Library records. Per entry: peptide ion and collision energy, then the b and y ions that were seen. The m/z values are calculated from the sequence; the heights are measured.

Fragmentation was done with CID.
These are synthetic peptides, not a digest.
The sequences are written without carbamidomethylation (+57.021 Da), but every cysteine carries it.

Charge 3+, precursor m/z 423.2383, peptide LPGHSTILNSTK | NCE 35
211.14	2	b2
281.66	3	y5^2
297.16	3	b6^2
335.19	2	y3
338.21	2	y6^2
353.70	9	b7^2
405.22	4	b4
410.24	6	b8^2
432.25	1	y8^2
449.24	11	y4
492.26	2	b5
500.77	5	y9^2
529.29	14	y10^2
561.30	2	b11^2
562.32	19	y5
577.81	100	y11^2
593.30	4	b6
675.40	6	y6
706.39	4	b7
776.45	1	y7
863.48	1	y8

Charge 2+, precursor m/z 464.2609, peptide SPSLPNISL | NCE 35
132.10	7	y1
185.09	5	b2
219.13	57	y2
272.12	5	b3
332.22	12	y3
385.21	74	b4
446.26	95	y4
482.26	12	b5
543.31	49	y5
596.30	9	b6
709.39	100	b7
796.42	82	b8

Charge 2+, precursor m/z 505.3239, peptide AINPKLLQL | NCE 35
185.13	16	b2
260.16	8	y2
299.17	20	b3
356.24	2	y6^2
373.24	3	y3
375.75	2	b7^2
396.22	4	b4
413.26	44	y7^2
439.78	100	b8^2
469.81	4	y8^2
614.42	1	y5
637.40	4	b6
711.48	39	y6
750.49	21	b7
825.52	47	y7
878.55	27	b8

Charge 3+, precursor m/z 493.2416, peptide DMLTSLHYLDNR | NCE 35
247.07	12	b2
289.16	3	y2
360.16	5	b3
404.19	1	y3
409.20	1	y6^2
461.21	2	b4
465.74	3	y7^2
481.23	3	b8^2
509.26	5	y8^2
559.78	25	y9^2
595.28	1	b10^2
616.33	100	y10^2

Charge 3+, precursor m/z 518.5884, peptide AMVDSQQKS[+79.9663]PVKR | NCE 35
175.12	11	y1
203.08	10	b2
250.17	3	y4^2
302.15	2	b3
303.21	2	y2
397.72	2	y6^2
417.18	2	b4
461.75	6	y7^2
499.34	8	y4
504.21	5	b5
569.29	20	y9^2
626.81	71	y10^2
666.33	1	y5
676.34	100	y11^2
741.86	7	y12^2

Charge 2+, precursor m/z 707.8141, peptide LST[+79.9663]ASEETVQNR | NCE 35
201.12	1	b2
289.16	16	y2
382.14	13	b3
417.22	66	y3
453.17	10	b4
481.73	1	y8^2
516.29	37	y4
517.25	7	y9^2
540.21	9	b5
607.76	5	y10^2
617.34	64	y5
651.27	14	y11^2
669.25	17	b6
746.38	54	y6
798.29	8	b7
875.42	56	y7
899.34	3	b8
962.45	100	y8
998.41	6	b9
1033.49	27	y9
1126.47	6	b10
1214.50	4	y10
1240.51	2	b11

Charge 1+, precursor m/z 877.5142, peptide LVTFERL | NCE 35
288.20	4	y2
564.31	2	y4
590.32	2	b5
665.36	2	y5
746.42	22	b6
764.43	100	y6

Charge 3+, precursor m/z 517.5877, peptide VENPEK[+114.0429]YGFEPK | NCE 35
229.12	25	b2
244.17	20	y2
289.15	1	y5^2
343.16	15	b3
370.68	4	y6^2
373.21	5	y3
406.20	31	b6^2
440.21	1	b4
487.73	19	b7^2
491.75	23	y7^2
556.27	2	y8^2
569.26	20	b5
577.30	68	y5
589.78	3	b9^2
604.80	43	y9^2
654.30	14	b10^2
661.82	100	y10^2
702.83	1	b11^2
726.34	19	y11^2
740.36	43	y6
811.39	5	b6

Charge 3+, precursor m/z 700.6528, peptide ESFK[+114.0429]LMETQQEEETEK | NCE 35
217.08	2	b2
276.16	5	y2
360.19	1	b5^2
364.15	2	b3
377.20	19	y3
425.71	1	b6^2
446.70	14	y7^2
490.23	7	b7^2
506.25	19	y4
510.73	16	y8^2
540.76	5	b8^2
561.25	56	y9^2
604.78	10	b9^2
606.29	6	b4
625.77	59	y10^2
635.29	44	y5
668.81	19	b10^2
691.29	100	y11^2
719.37	7	b5
733.34	9	b11^2
747.84	47	y12^2
764.33	60	y6
797.86	5	b12^2
850.41	10	b6
862.38	8	b13^2
868.90	31	y13^2
892.39	66	y7
912.90	5	b14^2
942.44	39	y14^2
977.42	6	b15^2
979.46	10	b7
985.95	4	y15^2
1020.45	11	y8
1080.50	2	b8
1121.50	12	y9
1208.56	2	b9
1250.54	4	y10

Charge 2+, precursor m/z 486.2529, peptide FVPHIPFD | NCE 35
247.14	31	b2
281.11	2	y2
363.18	6	y6^2
378.17	13	y3
419.73	7	b7^2
594.34	12	b5
691.39	2	b6
725.36	100	y6
838.46	7	b7

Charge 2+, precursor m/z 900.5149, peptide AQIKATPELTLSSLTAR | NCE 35
313.19	6	b3
347.20	2	y3
424.75	2	y8^2
441.28	3	b4
460.29	2	y4
512.32	11	b5
527.30	9	b10^2
547.32	1	y5
583.84	2	b11^2
594.34	4	y11^2
613.37	18	b6
627.36	1	b12^2
634.35	6	y6
644.86	2	y12^2
670.87	3	b13^2
680.38	4	y13^2
710.42	3	b7
727.42	3	b14^2
744.43	18	y14^2
747.44	6	y7
800.97	21	y15^2
813.46	3	b16^2
839.46	5	b8
848.48	9	y8
865.00	7	y16^2
952.55	5	b9
961.57	6	y9
1053.59	2	b10
1090.61	1	y10
1166.68	2	b11
1187.66	100	y11
1253.71	2	b12
1288.71	41	y12
1359.75	43	y13
1453.83	2	b14
1487.84	6	y14
1600.93	2	y15
1625.91	2	b16

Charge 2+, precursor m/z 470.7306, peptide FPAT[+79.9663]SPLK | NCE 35
147.11	4	y1
245.13	10	b2
260.20	6	y2
316.17	2	b3
348.67	14	y6^2
357.25	8	y3
397.20	100	y7^2
444.28	13	y4
497.18	3	b4
584.21	2	b5
625.30	1	y5
696.33	21	y6
793.39	12	y7
794.35	9	b7

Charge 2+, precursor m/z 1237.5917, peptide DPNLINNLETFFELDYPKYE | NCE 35
439.22	14	y3
440.21	23	b4
536.27	100	y4
553.30	24	b5
667.34	17	b6
699.33	51	y5
781.38	15	b7
814.36	38	y6
847.40	2	y13^2
894.47	40	b8
927.45	45	y7
961.45	4	y15^2
1017.99	4	y16^2
1023.51	23	b9
1056.49	51	y8
1082.53	2	b18^2
1124.56	35	b10
1131.55	6	y18^2
1164.07	59	b19^2
1180.08	30	y19^2
1203.56	56	y9
1271.63	31	b11
1350.63	22	y10
1418.70	16	b12
1451.67	47	y11
1547.74	20	b13
1580.72	44	y12
1660.82	15	b14
1693.80	13	y13
1775.85	39	b15
1807.84	16	y14
1921.89	64	y15
1938.91	56	b16